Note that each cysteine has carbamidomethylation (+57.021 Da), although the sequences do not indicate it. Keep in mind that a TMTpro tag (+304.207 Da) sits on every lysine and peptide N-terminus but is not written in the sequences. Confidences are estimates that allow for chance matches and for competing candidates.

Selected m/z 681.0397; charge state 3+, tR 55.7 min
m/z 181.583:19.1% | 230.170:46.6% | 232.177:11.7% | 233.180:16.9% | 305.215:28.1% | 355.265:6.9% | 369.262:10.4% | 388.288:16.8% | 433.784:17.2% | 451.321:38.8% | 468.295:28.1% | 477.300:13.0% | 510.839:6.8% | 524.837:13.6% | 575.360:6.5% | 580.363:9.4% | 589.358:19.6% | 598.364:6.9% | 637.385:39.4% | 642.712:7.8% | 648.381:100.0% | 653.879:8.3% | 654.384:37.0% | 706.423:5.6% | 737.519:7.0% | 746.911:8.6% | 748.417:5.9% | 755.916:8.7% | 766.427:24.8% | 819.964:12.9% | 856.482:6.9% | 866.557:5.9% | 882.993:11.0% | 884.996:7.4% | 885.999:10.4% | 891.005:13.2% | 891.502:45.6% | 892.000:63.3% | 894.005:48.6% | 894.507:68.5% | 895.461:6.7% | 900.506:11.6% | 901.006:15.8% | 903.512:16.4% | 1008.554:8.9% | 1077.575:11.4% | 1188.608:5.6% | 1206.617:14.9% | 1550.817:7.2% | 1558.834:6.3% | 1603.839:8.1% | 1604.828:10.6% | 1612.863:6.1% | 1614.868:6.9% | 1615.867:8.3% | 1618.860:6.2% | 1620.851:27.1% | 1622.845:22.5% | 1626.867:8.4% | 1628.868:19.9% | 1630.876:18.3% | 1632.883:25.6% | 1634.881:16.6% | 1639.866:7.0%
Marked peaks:
451.32 y1 +K
580.36 y2 +E
637.39 y3 +G
766.43 y4 +E
1008.55 y6 +LE
737.52 b1 +K
369.26 b1(2+)
866.56 b2 +E
433.78 b2(2+)
748.42 y4-H2O
1077.58 y7-H3PO4
1206.62 y8-H3PO4
468.30 b3-H3PO4(2+)
524.84 b4-H3PO4(2+)
589.36 b5-H3PO4(2+)
653.88 b6-H3PO4(2+)
746.91 b8-H3PO4(2+)
648.38 parent-H3PO4(3+)
305.22 cleaved tag
Potential peptides:
#1 KES(+79.97)LEEGEK: 0.99
Elemental formula: C67[13C]21H149N14[15N]6O31P | Calculated monoisotopic mass: 2040.0962 Da | Intensity explained: 35% | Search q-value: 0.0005 | Protein match: Apurinic-apyrimidinic endonuclease 1 (APN1, Q8IE02) | Location: 162-170 | Taxon: Plasmodium falciparum | Observed mass: 2040.097 Da

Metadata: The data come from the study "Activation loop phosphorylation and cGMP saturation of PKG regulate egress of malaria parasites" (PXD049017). organism=Plasmodium falciparum 3D7. Sample conditions: strain: 3D7; material: schizonts; treatment: compound 2 for 2 h then washout for 15 min; extract: phosphopeptides (SMOAC TiO2 and Fe-NTA), high pH reversed-phase fraction; tmt mix: PKG-GFP control, pkg T695A and pkg T695E lines (rapamycin treated), 3 biological x 2 technical replicates; fraction: 4. Protein digestion was performed with trypsin. Fragmentation: HCD; instrument: Orbitrap Eclipse.